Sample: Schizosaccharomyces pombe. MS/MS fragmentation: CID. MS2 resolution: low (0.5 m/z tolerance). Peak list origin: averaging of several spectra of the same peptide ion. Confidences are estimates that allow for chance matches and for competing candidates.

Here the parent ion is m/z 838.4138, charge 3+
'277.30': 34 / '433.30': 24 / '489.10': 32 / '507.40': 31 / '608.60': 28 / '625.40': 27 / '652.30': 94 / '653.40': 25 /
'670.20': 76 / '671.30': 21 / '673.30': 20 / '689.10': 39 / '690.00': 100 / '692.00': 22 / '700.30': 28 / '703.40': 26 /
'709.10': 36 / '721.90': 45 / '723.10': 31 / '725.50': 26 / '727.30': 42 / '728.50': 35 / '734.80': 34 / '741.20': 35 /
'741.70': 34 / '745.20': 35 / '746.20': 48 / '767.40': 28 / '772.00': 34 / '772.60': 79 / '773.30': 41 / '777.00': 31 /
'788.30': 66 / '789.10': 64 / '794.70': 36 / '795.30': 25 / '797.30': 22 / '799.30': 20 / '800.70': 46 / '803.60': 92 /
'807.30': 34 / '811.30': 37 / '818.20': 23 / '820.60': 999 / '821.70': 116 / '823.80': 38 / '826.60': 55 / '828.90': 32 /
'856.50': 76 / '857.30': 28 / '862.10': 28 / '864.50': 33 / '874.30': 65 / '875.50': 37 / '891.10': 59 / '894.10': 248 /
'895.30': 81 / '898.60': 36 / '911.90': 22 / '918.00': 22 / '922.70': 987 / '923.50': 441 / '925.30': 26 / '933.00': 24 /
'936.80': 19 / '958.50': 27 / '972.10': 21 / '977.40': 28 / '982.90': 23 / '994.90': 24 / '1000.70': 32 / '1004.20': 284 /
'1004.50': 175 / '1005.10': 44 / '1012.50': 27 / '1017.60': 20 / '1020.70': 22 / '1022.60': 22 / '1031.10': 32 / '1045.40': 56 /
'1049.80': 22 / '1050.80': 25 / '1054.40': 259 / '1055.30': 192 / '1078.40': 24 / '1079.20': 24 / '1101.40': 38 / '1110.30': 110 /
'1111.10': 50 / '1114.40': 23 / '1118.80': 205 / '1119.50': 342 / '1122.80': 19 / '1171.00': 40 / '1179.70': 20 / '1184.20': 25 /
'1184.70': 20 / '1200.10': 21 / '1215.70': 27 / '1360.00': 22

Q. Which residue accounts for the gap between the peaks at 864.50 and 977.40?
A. The step is 112.90; leucine or isoleucine (L/I) has residue mass 113.08 and matches it.

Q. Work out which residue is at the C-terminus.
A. It is lysine (K).

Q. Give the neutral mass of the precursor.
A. Taking the proton mass 1.00728 off the m/z and then multiplying by 3 gives 2512.220 Da.

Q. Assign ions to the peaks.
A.
mz,ion
864.50,y8
977.40,y9
1215.70,y11
820.60,y15^2
894.10,y16^2
922.70,y17^2
1004.20,y18^2
1119.50,y20^2
277.30,b2
727.30,b6
874.30,b7
1110.30,y20-18^2
652.30,b5-18
1054.40,y19^2 or b18-18^2
653.40,b5-18 iso1

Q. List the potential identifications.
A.
* LYETYGFPVDLTHLM(+15.99)AEEAGIK (prob. 0.99)